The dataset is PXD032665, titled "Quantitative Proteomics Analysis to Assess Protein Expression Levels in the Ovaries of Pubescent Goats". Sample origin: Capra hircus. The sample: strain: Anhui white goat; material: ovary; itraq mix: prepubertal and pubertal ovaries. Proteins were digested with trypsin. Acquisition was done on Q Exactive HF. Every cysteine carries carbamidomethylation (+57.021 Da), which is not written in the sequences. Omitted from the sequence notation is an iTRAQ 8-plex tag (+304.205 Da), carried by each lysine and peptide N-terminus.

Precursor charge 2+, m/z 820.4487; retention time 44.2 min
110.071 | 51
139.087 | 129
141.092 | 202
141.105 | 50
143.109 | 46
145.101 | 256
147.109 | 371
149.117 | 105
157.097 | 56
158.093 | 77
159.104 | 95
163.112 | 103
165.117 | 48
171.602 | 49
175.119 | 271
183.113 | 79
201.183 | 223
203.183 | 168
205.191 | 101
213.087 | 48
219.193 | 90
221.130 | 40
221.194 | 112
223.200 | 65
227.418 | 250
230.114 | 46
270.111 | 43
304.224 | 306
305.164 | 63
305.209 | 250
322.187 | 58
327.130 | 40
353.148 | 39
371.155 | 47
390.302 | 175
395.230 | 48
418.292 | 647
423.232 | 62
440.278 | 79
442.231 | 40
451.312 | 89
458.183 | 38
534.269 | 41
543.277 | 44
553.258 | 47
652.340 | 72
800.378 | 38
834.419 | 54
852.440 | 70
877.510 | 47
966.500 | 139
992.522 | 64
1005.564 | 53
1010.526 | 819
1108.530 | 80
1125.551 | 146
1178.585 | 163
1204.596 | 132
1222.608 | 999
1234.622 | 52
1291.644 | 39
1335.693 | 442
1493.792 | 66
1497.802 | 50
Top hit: LPDGTSLTQTFR
Probability correct: 0.99
Modified residues: only the fixed ones; Chemical formula: C65[13C]7H118N19[15N]O23; Precursor error: -3.4 ppm; Matched intensity: 44%; Cleavages seen: 7 of 11; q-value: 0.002; Residues whose order the peaks leave open: G4-L7, T8-Q9
Ions assigned: y1 175.119, y2 322.187, y3 423.232, y5 652.340, y9 1010.526, y10 1125.551, y11 1222.608, b1 418.292, y1-NH3 158.093, y2-NH3 305.164, y4-NH3 534.269, y9-H2O 992.522, y10-NH3 1108.530, y11-H2O 1204.596, a1 390.302, int PD 213.087, int TQ 230.114, int PDGT 371.155